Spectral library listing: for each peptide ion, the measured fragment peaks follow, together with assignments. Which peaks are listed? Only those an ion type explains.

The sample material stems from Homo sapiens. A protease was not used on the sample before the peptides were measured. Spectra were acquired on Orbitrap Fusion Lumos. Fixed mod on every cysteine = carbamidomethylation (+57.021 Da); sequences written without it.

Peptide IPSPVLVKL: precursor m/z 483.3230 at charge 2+
157.0967 | 4 "internal-PS-CO"
183.1485 | 5 "a2+"
185.0917 | 12 "internal-PS"
211.1433 | 4 "b2+"
260.1958 | 7 "y2+"
310.2110 | 6 "internal-PVL"
359.2662 | 3 "y3+"
381.2122 | 4 "internal-PSPV"
409.2798 | 3 "internal-PVLV"
472.3477 | 4 "y4+"
494.2955 | 7 "b5+"
593.3659 | 12 "internal-PSPVLV"
668.4698 | 48 "y6+"
737.4924 | 4 "y7-H2O+"
755.5010 | 23 "y7+"
852.5562 | 100 "y8+"
Chance of being right: 99%

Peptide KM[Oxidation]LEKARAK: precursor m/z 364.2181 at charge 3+
101.1071 | 4 "a1+"
112.0866 | 4 "Imm-R-NH3"
129.1021 | 100 "y1-H2O+"
130.0858 | 15 "y1-NH3+"
147.1124 | 16 "y1+"
195.1124 | 6 "b3++"
278.6811 | 7 "y5-NH3++"
351.7152 | 7 "y6++"
374.2500 | 7 "y3+"
408.2582 | 12 "y7++"
445.2874 | 39 "y4+"
481.7762 | 18 "y8++"
573.3813 | 22 "y5+"
702.4238 | 26 "y6+"
898.5445 | 51 "y8-CH4SO+"
Chance of being right: 99%

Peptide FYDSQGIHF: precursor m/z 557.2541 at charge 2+
110.0710 | 6 "Imm-H"
120.0808 | 87 "Imm-F"
136.0757 | 71 "Imm-Y"
166.0862 | 17 "y1+"
283.1436 | 72 "a2+"
303.1446 | 31 "y2+"
311.1385 | 10 "b2+"
426.1648 | 5 "b3+"
473.2516 | 5 "y4+"
688.3394 | 31 "y6+"
785.3538 | 9 "y7-H2O+"
786.3435 | 5 "y7-NH3+"
803.3675 | 100 "y7+"
966.4321 | 47 "y8+"
Chance of being right: 99%

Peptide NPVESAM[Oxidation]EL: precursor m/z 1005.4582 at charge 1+
184.1074 | 16 "a2+"
212.1027 | 60 "b2+"
311.1710 | 100 "b3+"
326.1702 | 47 "internal-PVE"
344.1818 | 18 "y3-CH4SO+"
408.1786 | 42 "y3+"
422.2038 | 26 "b4-H2O+"
423.1873 | 36 "b4-NH3+"
435.1542 | 33 "internal-ESAM[Oxidation]"
440.2141 | 89 "b4+"
484.2422 | 22 "internal-PVESA"
509.2346 | 48 "b5-H2O+"
510.2202 | 29 "b5-NH3+"
527.2453 | 48 "b5+"
580.2715 | 80 "b6-H2O+"
891.4142 | 31 "y8+"
Chance of being right: 99%